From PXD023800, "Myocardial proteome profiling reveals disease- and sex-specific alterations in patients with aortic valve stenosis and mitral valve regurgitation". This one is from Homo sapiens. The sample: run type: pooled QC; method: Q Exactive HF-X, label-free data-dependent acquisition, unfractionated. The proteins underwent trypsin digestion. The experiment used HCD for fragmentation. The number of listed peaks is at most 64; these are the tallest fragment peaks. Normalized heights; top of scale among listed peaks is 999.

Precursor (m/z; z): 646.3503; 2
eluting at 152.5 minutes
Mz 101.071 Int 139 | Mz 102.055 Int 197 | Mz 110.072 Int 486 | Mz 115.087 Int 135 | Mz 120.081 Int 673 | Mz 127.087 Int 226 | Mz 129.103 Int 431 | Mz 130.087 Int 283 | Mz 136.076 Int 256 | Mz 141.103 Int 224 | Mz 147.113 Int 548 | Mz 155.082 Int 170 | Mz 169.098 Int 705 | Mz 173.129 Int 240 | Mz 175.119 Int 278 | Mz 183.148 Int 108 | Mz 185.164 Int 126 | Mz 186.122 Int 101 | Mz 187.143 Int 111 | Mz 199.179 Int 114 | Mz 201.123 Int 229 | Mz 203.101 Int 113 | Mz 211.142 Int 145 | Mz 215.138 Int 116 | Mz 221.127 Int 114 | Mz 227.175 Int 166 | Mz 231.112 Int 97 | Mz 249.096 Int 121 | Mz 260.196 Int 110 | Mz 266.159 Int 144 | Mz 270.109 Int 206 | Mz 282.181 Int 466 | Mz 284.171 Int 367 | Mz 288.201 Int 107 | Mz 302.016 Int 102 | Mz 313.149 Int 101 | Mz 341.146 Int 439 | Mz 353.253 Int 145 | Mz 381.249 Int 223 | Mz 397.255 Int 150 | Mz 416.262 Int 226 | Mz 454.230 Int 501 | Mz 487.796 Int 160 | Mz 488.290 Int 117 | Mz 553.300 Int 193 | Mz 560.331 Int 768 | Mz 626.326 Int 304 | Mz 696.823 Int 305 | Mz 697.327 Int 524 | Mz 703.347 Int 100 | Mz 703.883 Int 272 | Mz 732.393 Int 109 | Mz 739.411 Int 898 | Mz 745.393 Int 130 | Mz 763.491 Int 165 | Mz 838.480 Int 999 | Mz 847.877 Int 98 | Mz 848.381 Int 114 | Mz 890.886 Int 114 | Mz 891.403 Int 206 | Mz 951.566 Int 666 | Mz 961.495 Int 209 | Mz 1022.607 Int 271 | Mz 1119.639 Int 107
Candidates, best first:
1. GDPALVLNDIHK, 0.90
Formula: C57H94N16O18 | Calculated monoisotopic mass: 1290.6932 Da | Precursor error: -5.5 ppm | Share of listed intensity explained: 56% | Bonds covered: 9 of 11 | Protein match: Dystroglycan 1 (DAG1, Q14118) | Residues: 614-625 | Organism: Homo sapiens
What each peak is:
Mz 101.071 Int 139 (?) | Mz 102.055 Int 197 (?) | Mz 110.072 Int 486 (imm. H) | Mz 115.087 Int 135 (?) | Mz 120.081 Int 673 (?) | Mz 127.087 Int 226 (?) | Mz 129.103 Int 431 (y1-H2O) | Mz 130.087 Int 283 (y1-NH3) | Mz 136.076 Int 256 (?) | Mz 141.103 Int 224 (internal PA-CO) | Mz 147.113 Int 548 (y1) | Mz 155.082 Int 170 (?) | Mz 169.098 Int 705 (internal PA) | Mz 173.129 Int 240 (?) | Mz 175.119 Int 278 (?) | Mz 183.148 Int 108 (?) | Mz 185.164 Int 126 (?) | Mz 186.122 Int 101 (?) | Mz 187.143 Int 111 (?) | Mz 199.179 Int 114 (?) | Mz 201.123 Int 229 (?) | Mz 203.101 Int 113 (?) | Mz 211.142 Int 145 (?) | Mz 215.138 Int 116 (?) | Mz 221.127 Int 114 (?) | Mz 227.175 Int 166 (?) | Mz 231.112 Int 97 (?) | Mz 249.096 Int 121 (?) | Mz 260.196 Int 110 (?) | Mz 266.159 Int 144 (y2-H2O) | Mz 270.109 Int 206 (b3) | Mz 282.181 Int 466 (internal PAL) | Mz 284.171 Int 367 (y2) | Mz 288.201 Int 107 (?) | Mz 302.016 Int 102 (?) | Mz 313.149 Int 101 (a4) | Mz 341.146 Int 439 (b4) | Mz 353.253 Int 145 (?) | Mz 381.249 Int 223 (internal PALV) | Mz 397.255 Int 150 (y3) | Mz 416.262 Int 226 (?) | Mz 454.230 Int 501 (b5) | Mz 487.796 Int 160 (?) | Mz 488.290 Int 117 (?) | Mz 553.300 Int 193 (b6) | Mz 560.331 Int 768 (y10(2+)) | Mz 626.326 Int 304 (y5) | Mz 696.823 Int 305 (?) | Mz 697.327 Int 524 (?) | Mz 703.347 Int 100 (?) | Mz 703.883 Int 272 (?) | Mz 732.393 Int 109 (?) | Mz 739.411 Int 898 (y6) | Mz 745.393 Int 130 (?) | Mz 763.491 Int 165 (?) | Mz 838.480 Int 999 (y7) | Mz 847.877 Int 98 (?) | Mz 848.381 Int 114 (?) | Mz 890.886 Int 114 (?) | Mz 891.403 Int 206 (?) | Mz 951.566 Int 666 (y8) | Mz 961.495 Int 209 (?) | Mz 1022.607 Int 271 (y9) | Mz 1119.639 Int 107 (?)